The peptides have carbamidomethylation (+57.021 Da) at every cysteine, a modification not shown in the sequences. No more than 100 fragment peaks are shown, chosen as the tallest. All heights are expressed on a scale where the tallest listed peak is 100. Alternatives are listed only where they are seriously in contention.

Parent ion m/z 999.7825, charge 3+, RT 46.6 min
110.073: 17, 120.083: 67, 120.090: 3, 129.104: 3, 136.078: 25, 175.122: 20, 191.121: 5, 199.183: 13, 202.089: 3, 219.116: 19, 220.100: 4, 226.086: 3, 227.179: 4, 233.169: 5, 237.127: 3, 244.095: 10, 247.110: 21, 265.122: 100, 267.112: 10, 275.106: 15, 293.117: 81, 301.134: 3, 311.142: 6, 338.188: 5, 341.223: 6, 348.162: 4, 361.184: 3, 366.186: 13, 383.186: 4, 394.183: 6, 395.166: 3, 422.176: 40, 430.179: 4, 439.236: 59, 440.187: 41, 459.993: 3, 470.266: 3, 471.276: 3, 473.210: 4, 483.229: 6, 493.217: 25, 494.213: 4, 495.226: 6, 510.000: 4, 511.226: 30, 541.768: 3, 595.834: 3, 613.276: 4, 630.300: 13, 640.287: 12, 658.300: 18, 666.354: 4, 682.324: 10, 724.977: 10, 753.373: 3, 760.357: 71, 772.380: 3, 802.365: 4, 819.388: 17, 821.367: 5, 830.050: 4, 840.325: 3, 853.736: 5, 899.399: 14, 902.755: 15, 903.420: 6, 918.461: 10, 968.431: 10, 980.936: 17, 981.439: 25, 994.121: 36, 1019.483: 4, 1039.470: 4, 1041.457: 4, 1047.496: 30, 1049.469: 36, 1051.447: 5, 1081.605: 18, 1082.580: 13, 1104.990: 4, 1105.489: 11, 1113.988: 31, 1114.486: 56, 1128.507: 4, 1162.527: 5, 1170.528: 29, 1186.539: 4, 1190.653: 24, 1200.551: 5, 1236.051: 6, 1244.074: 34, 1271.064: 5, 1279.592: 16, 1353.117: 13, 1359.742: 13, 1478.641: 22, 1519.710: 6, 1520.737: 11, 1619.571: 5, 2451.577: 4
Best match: EYFAFIEHYYDSRNDEVHQDTYR, probability 99%
Formula: C135H181N35O44
Precursor mass error: +8.5 ppm
Intensity explained: 79%
Backbone bonds with an ion: 17 of 22
From protein: TBC1 domain family member 22A (TBC1D22A, Q8WUA7)
Protein positions: 256-278
Organism: Homo sapiens
Neutral mass: 2996.326 Da
What each peak is: 110.07 [imm(H)], 120.08 [imm(F)], 136.08 [imm(Y)], 175.12 [y1], 191.12 [int(FA-CO)], 219.12 [int(FA)], 244.10 [int(QD)], 265.12 [a2], 267.11 [int(EH)], 275.11 [b2-H2O], 293.12 [b2], 301.13 [int(HY)], 311.14 [int(YF)], 338.19 [y2], 366.19 [int(FAF)], 422.18 [b3-H2O], 430.18 [int(EHY)], 439.24 [y3], 440.19 [b3], 483.23 [a4], 493.22 [b4-H2O], 511.23 [b4], 630.30 [a5], 640.29 [b5-H2O], 658.30 [b5], 682.32 [y5], 753.37 [b6-H2O], 760.36 [y12++], 802.37 [y6-NH3], 819.39 [y6], 899.40 [y14++], 918.46 [y7], 980.94 [y15++], 981.44 [y15++ M+1], 994.12 [prec-NH3+++], 1019.48 [b8-H2O], 1047.50 [y8], 1049.47 [y16++], 1104.99 [y17-H2O++], 1105.49 [y17-NH3++], 1113.99 [y17++], 1114.49 [y17++ M+1], 1162.53 [y9], 1170.53 [y18++], 1200.55 [b9], 1244.07 [y19++], 1271.06 [b20-H2O++], 1279.59 [y20++], 1353.12 [y21++], 1478.64 [b11], 1519.71 [y12]

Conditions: The sample was obtained from Homo sapiens. Digestion was done with trypsin. Fragmentation technique: HCD.